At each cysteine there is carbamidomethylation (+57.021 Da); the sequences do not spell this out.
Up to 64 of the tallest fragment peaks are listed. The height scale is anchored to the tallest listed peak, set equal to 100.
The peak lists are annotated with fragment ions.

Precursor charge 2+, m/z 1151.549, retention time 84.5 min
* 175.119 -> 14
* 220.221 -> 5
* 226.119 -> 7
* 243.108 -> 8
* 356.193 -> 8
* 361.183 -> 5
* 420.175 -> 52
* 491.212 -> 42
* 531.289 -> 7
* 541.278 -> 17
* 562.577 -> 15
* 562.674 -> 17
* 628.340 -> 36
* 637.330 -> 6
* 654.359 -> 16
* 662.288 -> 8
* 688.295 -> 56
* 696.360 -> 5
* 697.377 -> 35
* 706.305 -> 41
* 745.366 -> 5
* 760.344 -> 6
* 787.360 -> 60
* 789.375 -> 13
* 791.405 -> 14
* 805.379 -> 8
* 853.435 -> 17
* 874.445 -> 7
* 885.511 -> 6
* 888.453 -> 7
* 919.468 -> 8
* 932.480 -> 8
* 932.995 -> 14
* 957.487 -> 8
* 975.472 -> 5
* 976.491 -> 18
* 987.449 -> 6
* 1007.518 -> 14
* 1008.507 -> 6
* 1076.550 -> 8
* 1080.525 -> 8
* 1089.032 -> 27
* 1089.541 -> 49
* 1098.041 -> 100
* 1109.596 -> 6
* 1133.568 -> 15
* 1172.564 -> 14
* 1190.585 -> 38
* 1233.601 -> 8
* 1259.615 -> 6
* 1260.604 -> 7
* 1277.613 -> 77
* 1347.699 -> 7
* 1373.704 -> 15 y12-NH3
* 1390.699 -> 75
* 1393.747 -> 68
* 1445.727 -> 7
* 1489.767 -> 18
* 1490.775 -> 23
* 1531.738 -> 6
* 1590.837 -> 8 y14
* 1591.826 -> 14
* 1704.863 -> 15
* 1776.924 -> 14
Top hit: SFM(+15.99)ESGGTVLSTNWSDVGKRK
ID confidence: tentative
Runners-up: PQEVSETEPSRDMLSTAPTAR, doubtful; DLYTNTVLSGGTTM(+15.99)YPGMAHR via the M+1 peak, doubtful
The evidence is split between these peptides.
Observed mass: 2301.083 Da

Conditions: Sample organism: Homo sapiens. Conditions of this sample: strain: NB4; material: cells; medium: RPMI-1640; method: label-free nanoLC-MS/MS, Q Exactive, Top10 HCD. For digestion, trypsin was used. Precursor fragmentation: HCD.